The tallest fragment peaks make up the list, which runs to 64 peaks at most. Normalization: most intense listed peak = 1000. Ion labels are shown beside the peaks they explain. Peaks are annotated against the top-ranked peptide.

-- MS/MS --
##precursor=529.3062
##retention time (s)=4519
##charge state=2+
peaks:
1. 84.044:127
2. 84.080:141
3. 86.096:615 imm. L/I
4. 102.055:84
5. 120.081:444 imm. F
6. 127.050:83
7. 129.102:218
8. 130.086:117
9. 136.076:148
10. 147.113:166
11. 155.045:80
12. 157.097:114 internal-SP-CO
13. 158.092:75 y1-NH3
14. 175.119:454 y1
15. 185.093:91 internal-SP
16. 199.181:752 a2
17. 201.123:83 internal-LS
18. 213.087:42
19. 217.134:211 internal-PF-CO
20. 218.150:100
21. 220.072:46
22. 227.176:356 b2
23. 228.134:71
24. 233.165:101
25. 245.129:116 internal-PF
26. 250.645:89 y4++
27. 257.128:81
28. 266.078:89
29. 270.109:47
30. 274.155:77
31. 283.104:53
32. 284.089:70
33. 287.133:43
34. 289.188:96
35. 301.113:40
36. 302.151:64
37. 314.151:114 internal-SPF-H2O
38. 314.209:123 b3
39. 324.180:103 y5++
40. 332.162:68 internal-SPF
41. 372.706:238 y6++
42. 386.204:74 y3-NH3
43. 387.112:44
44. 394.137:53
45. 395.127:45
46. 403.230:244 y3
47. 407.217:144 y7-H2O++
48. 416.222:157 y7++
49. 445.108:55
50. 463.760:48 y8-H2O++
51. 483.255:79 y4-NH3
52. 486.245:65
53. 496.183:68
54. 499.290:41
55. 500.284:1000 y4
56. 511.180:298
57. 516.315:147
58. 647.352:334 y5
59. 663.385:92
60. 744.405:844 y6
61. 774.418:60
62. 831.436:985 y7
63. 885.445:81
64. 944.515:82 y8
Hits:
1. LLSPFPIDR | 0.99
Calculated monoisotopic mass: 1056.5968 Da
Precursor mass error: +1.0 ppm
Explained intensity: 71%
Backbone bonds with an ion: 7 of 8
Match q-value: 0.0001
Source protein: Uncharacterized protein (KIW84_010008, A0A9D4YK10)
Position in protein: 272-280
Organism: Pisum sativum

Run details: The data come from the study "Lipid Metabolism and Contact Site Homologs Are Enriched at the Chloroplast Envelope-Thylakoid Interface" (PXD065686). Sample species: Lathyrus oleraceus. Protease used: trypsin. Recorded on Orbitrap Eclipse.